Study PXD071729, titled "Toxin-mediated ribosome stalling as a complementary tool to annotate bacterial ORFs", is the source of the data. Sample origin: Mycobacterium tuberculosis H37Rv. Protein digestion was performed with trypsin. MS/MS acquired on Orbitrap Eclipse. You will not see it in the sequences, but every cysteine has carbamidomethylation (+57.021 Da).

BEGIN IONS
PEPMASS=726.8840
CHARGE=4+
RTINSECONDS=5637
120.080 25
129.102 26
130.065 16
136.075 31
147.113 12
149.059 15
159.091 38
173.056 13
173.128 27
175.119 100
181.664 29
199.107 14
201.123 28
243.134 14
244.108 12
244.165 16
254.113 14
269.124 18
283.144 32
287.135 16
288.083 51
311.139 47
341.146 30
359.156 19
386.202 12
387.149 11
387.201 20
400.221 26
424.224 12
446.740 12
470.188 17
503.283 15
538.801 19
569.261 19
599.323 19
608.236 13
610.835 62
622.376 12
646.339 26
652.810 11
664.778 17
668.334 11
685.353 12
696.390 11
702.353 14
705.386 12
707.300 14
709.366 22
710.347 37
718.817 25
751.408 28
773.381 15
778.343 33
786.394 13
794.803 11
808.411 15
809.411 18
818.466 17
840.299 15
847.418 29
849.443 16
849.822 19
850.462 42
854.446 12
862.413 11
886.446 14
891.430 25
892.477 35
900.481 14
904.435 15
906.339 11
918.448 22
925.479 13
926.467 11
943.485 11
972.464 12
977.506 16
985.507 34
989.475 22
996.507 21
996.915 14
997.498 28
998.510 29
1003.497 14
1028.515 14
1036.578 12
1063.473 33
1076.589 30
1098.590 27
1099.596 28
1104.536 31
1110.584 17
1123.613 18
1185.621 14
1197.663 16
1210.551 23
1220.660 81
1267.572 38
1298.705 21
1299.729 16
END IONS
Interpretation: GDDVTVVFERPPSTAIPSSVVEVAHAPK
ID confidence: 90%
Other possibilities: none found
Modifications: none
Chemical formula: C129H206N34O42
Calculated monoisotopic mass: 2903.5029 Da
Precursor mass error: +1.4 ppm
Matched intensity: 20%
Precursor neutral mass: 2903.507 Da
Peak assignments: 147.11 [y1]; 244.17 [y2]; 751.41 [y7]; 1036.58 [y10]; 1123.61 [y11]; 1220.66 [y12]; 610.84 [y12++]; 173.06 [b2]; 288.08 [b3]; 387.15 [b4]; 786.39 [b15++]; 129.10 [y1-H2O]; 470.19 [b5-H2O]; 569.26 [b6-H2O]; 926.47 [b18-NH3++]; 359.16 [a4]; 120.08 [imm. F]